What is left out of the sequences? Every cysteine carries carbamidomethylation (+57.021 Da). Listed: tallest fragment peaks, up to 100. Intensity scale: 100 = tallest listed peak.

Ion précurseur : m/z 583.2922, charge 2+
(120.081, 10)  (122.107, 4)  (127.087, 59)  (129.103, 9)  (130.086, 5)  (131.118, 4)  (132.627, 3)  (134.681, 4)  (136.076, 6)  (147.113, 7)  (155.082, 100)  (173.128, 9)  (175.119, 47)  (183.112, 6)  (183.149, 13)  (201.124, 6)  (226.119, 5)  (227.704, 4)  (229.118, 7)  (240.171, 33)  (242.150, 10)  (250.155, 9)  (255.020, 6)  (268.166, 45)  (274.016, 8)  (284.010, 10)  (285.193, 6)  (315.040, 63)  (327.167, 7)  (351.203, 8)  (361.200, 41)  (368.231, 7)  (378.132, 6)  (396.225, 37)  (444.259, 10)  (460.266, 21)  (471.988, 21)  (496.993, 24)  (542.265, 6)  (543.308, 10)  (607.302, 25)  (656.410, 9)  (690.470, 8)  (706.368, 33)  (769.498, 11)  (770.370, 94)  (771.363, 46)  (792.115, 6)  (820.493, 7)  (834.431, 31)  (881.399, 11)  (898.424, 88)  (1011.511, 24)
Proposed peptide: GPIQYM[+15.9949]VWR
Confidence: high, 99%
Runners-up: nothing close
Theoretical neutral mass: 1164.5750 Da
Share of listed intensity explained: 67%
Backbone bonds with an ion: 7 of 8
Protein match: E3 ubiquitin-protein ligase TRIM69 (TRIM69, Q86WT6)
Residues: 304-312
Taxon: Homo sapiens
Residues whose order the peaks leave open: G1-P2
Marked peaks: a_2 = 127.087, imm. Y = 136.076, b_2 = 155.082, y_1 = 175.119, a_3 = 240.171, IQ internal = 242.150, b_3-H2O = 250.155, b_3 = 268.166, y_2 = 361.200, a_4 = 368.231, b_4 = 396.225, y_3 = 460.266, b_5-NH3 = 542.265, y_4-CH4SO = 543.308, y_4 = 607.302, y_5-CH4SO = 706.368, y_5 = 770.370, y_6-CH4SO = 834.431, y_6-NH3 = 881.399, y_6 = 898.424, y_7 = 1011.511

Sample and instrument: organism=Homo sapiens. The enzyme used for digestion was trypsin. Peptides were fragmented with HCD.